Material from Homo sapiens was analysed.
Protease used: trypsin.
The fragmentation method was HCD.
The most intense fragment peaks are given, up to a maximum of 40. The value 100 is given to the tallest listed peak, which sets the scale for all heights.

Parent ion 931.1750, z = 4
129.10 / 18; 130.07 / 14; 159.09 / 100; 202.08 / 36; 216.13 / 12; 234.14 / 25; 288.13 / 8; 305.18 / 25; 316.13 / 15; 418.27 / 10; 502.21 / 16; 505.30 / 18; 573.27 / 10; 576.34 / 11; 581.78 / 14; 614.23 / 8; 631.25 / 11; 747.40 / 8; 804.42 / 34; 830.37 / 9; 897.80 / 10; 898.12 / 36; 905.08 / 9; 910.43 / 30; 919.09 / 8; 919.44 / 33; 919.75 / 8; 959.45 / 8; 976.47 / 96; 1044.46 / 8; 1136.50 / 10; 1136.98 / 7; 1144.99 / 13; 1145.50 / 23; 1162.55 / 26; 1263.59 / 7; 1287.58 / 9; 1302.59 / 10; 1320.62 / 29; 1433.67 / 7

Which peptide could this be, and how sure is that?
#1 NSNWESSASKPVSGWGEGGQNEIGTWGN(deam)GGNASLASK, probability 99%

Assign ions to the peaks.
[(129.10, "y(1)-18"), (159.09, "immonium W"), (202.08, "b(2)"), (216.13, "y(2)-18"), (234.14, "y(2)"), (288.13, "a(3)"), (305.18, "y(3)"), (316.13, "b(3)"), (418.27, "y(4)"), (502.21, "b(4)"), (505.30, "y(5)"), (573.27, "y(12)-17(2+)"), (576.34, "y(6)"), (581.78, "y(12)(2+)"), (614.23, "b(5)-17"), (631.25, "b(5)"), (747.40, "y(8)"), (804.42, "y(9)"), (919.44, "y(10)"), (959.45, "y(11)-17"), (976.47, "y(11)"), (1044.46, "y(22)-17(2+)"), (1136.50, "b(22)-17(2+)"), (1144.99, "b(22)(2+)"), (1162.55, "y(12)"), (1263.59, "y(13)"), (1287.58, "b(12)"), (1302.59, "y(14)-18"), (1320.62, "y(14)")]

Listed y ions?
y2, y3, y4, y5, y6, y8, y9, y10, y11, y12, y13 and y14.

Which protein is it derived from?
Trinucleotide repeat-containing gene 6B protein (TNRC6B, Q9UPQ9), residues 758 to 794.

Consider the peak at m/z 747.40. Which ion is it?
The peak at m/z 747.40 is y(8): the last 8 residues (GNASLASK), charge 1+.